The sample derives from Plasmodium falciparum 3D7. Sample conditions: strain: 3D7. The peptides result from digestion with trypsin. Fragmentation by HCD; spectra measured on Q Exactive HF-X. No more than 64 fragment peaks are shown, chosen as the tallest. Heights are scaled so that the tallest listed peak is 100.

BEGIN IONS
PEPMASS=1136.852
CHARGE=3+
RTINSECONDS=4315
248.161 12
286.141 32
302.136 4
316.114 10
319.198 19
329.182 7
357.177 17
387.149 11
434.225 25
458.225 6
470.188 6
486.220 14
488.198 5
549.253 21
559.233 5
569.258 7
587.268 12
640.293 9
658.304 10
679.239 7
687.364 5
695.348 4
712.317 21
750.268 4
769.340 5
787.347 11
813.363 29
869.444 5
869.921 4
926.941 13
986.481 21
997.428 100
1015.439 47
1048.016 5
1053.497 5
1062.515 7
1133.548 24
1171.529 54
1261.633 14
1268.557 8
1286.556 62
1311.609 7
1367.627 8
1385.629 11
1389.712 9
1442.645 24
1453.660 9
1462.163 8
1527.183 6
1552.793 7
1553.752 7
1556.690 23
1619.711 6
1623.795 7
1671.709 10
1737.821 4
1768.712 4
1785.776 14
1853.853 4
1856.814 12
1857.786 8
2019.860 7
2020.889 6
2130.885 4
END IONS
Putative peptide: AVDAETAEKAFKQYANDNGVDGVW[Oxidation]TYDDATK
Conf.: 0.90
Calculated monoisotopic mass: 3407.5430 Da | Share of listed intensity explained: 83% | Bond coverage: 25 of 30 | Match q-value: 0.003 | Source protein: Immunoglobulin G-binding protein G (spg, P06654) | Location: 316-346 | Taxon: Streptococcus sp. | Measured neutral mass: 3407.534 Da | Order not shown by the fragments: A1-D3, Y14-A15, G22-V23, T30-K31
Assigned peaks: 248.161 [y2]; 286.141 [b3]; 302.136 [int. AET]; 316.114 [int. DAE]; 319.198 [y3]; 329.182 [a4]; 357.177 [b4]; 434.225 [y4]; 458.225 [b9(2+)]; 486.220 [b5]; 549.253 [y5]; 569.258 [b6-18]; 587.268 [b6]; 640.293 [b7-18]; 658.304 [b7]; 712.317 [y6]; 769.340 [b8-18]; 787.347 [b8]; 813.363 [y7]; 926.941 [b17(2+)]; 986.481 [b10]; 997.428 [y8-18]; 1015.439 [y8]; 1053.497 [b20-17(2+)]; 1133.548 [b11]; 1171.529 [y10]; 1261.633 [b12]; 1268.557 [y11-18]; 1286.556 [y11]; 1311.609 [y23(2+)]; 1385.629 [y12]; 1389.712 [b13]; 1442.645 [y13]; 1453.660 [y26-17(2+)]; 1462.163 [y26(2+)]; 1556.690 [y14]; 1623.795 [b15]; 1671.709 [y15]; 2019.860 [y18]; 2130.885 [y19-17]